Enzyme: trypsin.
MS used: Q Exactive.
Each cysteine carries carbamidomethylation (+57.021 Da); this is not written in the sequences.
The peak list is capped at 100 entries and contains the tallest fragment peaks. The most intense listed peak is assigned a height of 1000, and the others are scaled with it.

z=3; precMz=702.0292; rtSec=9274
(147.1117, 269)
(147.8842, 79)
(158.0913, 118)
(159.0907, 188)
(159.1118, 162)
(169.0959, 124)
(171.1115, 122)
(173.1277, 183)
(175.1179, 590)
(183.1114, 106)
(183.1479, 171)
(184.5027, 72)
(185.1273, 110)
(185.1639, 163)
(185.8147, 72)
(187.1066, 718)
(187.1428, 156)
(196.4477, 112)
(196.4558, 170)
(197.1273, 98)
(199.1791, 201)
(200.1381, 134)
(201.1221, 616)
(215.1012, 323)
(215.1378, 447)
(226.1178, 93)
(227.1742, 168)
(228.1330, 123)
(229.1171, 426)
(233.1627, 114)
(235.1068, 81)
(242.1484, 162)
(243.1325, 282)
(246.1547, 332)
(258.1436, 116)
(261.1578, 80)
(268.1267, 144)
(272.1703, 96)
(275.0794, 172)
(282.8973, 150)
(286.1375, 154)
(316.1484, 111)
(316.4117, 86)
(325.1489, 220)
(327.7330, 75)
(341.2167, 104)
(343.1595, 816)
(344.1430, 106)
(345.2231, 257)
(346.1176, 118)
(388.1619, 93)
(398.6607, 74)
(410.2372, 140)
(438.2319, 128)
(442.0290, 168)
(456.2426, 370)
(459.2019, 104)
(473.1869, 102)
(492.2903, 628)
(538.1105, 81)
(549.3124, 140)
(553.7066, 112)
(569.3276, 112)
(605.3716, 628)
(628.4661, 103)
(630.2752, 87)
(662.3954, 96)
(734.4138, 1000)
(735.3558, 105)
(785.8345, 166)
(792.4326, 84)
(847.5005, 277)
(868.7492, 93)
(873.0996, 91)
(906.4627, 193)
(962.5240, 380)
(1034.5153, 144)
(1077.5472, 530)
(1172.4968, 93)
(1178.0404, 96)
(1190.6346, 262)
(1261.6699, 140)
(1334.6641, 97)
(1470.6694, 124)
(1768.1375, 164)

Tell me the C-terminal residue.
The residue is arginine (R).

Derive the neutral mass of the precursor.
From (m/z − 1.00728) × 3 we get 2103.066 Da.

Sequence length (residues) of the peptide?
The peptide has 18 residues.

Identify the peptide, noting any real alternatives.
DVQILNCALDDIEIFVAR, firm, 99%

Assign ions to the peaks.
158.0913 = y1-NH3; 171.1115 = int VA; 175.1179 = y1; 185.1273 = int AL; 187.1066 = a2; 199.1791 = int IL-CO; 200.1381 = int VQ-CO; 201.1221 = int LD-CO; 215.1012 = b2; 215.1378 = int IE-CO; 227.1742 = int IL; 228.1330 = int VQ; 229.1171 = int LD; 233.1627 = int IF-CO; 242.1484 = int QI; 243.1325 = int IE; 246.1547 = y2; 261.1578 = int IF; 275.0794 = int NC; 325.1489 = b3-H2O; 341.2167 = int VQI; 343.1595 = b3; 344.1430 = int LDD; 345.2231 = y3; 346.1176 = int NCA; 388.1619 = int LNC; 438.2319 = b4-H2O; 456.2426 = b4; 459.2019 = int LNCA; 473.1869 = int DDIE; 492.2903 = y4; 569.3276 = b5; 605.3716 = y5; 734.4138 = y6; 847.5005 = y7; 962.5240 = y8; 1077.5472 = y9; 1190.6346 = y10; 1261.6699 = y11